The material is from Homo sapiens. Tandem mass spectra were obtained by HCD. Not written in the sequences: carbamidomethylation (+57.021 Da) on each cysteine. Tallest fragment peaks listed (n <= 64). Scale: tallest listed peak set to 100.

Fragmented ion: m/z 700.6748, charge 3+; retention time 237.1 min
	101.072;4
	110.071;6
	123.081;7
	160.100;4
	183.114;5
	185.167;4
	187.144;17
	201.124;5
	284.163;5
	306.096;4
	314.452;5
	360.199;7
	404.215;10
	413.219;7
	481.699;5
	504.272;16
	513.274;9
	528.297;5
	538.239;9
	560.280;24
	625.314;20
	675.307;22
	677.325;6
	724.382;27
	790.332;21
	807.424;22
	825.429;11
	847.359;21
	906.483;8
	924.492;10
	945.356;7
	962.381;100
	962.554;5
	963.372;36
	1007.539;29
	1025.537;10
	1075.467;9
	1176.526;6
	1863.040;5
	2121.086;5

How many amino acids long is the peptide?
Peptide length = 19 residues.

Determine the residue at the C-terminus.
R (arginine).

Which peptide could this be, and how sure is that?
CTIHIVTVTIN[Deamidated]GDDAENAR (firm)

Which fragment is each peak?
110.071 -> H immonium | 183.114 -> internal VT-18 | 201.124 -> internal VT | 360.199 -> y3 | 404.215 -> b7-18^2 | 413.219 -> b7^2 | 481.699 -> y9^2 | 504.272 -> b9-18^2 | 513.274 -> b9^2 | 538.239 -> y10^2 | 560.280 -> y5 | 625.314 -> b5 | 675.307 -> y6 | 724.382 -> b6 | 790.332 -> y7 | 807.424 -> b7-18 | 825.429 -> b7 | 847.359 -> y8 | 906.483 -> b8-18 | 924.492 -> b8 | 945.356 -> y9-17 | 962.381 -> y9 | 1007.539 -> b9-18 | 1025.537 -> b9 | 1075.467 -> y10 | 1176.526 -> y11